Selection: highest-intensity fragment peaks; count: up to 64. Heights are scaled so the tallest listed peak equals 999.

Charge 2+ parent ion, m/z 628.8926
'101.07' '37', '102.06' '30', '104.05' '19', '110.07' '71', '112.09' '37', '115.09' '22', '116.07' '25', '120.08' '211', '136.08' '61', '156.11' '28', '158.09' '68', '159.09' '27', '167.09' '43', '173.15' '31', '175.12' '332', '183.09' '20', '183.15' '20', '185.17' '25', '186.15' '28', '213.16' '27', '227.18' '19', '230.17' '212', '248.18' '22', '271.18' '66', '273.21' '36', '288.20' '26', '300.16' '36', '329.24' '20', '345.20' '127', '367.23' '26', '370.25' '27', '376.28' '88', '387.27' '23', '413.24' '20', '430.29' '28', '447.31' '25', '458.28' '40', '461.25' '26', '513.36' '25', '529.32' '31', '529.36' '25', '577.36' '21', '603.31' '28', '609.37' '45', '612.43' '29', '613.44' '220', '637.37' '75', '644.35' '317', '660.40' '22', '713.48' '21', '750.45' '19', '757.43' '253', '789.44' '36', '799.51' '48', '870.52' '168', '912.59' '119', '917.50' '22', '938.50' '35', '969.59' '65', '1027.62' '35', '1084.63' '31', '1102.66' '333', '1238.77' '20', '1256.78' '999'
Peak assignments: 112.09: immonium R-NH3; 158.09: y(1)-NH3; 175.12: y(1); 230.17: cleaved tag; 271.18: y(2)-NH3; 288.20: y(2); 300.16: internal-LAD; 345.20: b(1); 370.25: y(3)-NH3; 387.27: y(3); 413.24: internal-LADL; 430.29: a(2); 458.28: b(2); 529.32: b(3); 613.44: y(5); 644.35: b(4); 757.43: b(5); 799.51: y(7); 870.52: b(6); 912.59: y(8); 969.59: b(7); 1256.78: parent
Likeliest peptide: [TMT6plex]-DLADLIVLR 99%
Modifications: a TMT 6/10/11-plex tag on the N-terminus; Formula: C54[13C]4H102N13[15N]O16; Monoisotopic mass: 1255.7703 Da; Intensity explained: 64%; Bonds covered: 8 of 8; Protein match: Geranyl transferase (ispA, Q0K859); Observed mass: 1255.771 Da

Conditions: Organism of origin: Cupriavidus necator H16. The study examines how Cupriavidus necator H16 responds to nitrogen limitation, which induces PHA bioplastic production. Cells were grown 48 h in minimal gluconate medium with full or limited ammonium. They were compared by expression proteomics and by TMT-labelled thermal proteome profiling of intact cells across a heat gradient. Experimental condition: strain: H16; material: cells. Enzymatic digestion was performed using trypsin. The spectra were recorded on Q Exactive. Note that fragments of known charge are reported as if singly charged.